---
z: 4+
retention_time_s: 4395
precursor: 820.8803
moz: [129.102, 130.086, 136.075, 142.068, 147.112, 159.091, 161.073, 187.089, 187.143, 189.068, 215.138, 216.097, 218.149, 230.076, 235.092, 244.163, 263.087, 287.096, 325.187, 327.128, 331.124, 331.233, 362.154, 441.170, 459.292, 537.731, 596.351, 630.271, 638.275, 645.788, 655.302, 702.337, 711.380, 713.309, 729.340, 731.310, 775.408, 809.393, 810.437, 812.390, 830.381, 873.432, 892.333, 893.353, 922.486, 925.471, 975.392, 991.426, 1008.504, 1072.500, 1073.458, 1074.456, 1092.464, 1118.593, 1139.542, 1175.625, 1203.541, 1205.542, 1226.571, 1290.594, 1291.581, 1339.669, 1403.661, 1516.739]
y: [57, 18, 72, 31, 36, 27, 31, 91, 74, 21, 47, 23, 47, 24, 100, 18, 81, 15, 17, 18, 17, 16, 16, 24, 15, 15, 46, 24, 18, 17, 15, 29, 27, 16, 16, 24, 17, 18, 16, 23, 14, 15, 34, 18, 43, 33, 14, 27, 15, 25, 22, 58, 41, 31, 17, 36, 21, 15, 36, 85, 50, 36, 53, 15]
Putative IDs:
- MMVDKDGDVTITNDGATILSMM[Oxidation]DVDHQIAK | 85%
- MMVDKDGDVTITNDGATILSM[Oxidation]MDVDHQIAK | 10%
Mods: oxidation on M22
Chemical formula: C135H226N36O50S4
Monoisotopic mass: 3279.5131 Da
Error: -6.4 ppm
Bond coverage: 20 of 29
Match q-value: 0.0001
From protein: T-complex protein 1 subunit epsilon (Cct5, P80316)
Organism: Mus musculus
Neutral mass: 3279.492 Da
Identified fragments (best match): y1-H2O = 129.10; y1-NH3 = 130.09; y1 = 147.11; TI-CO internal = 187.14; TI internal = 215.14; TN internal = 216.10; y2 = 218.15; ND internal = 230.08; a2 = 235.09; b2 = 263.09; NDG internal = 287.10; TND internal = 331.12; y3 = 331.23; b3 = 362.15; y4 = 459.29; b10-H2O(2+) = 537.73; y5 = 596.35; y11(2+) = 645.79; y12(2+) = 702.34; y6 = 711.38; y14(2+) = 809.39; y7 = 810.44; y16(2+) = 873.43; y8 = 925.47; b9 = 991.43; y9-CH4SO = 1008.50; y9 = 1072.50; b10-H2O = 1074.46; b10 = 1092.46; y10-CH4SO = 1139.54; y10 = 1203.54; b11 = 1205.54; y11-CH4SO = 1226.57; y11 = 1290.59; y12-CH4SO = 1339.67; y12 = 1403.66; y13 = 1516.74

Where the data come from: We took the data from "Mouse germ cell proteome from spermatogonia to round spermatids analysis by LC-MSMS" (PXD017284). Biological source: Mus musculus. Experimental condition: material: male germ cells; fraction: fraction 2. The sample was digested using trypsin. Tandem mass spectra were obtained on Q Exactive HF by means of HCD fragmentation.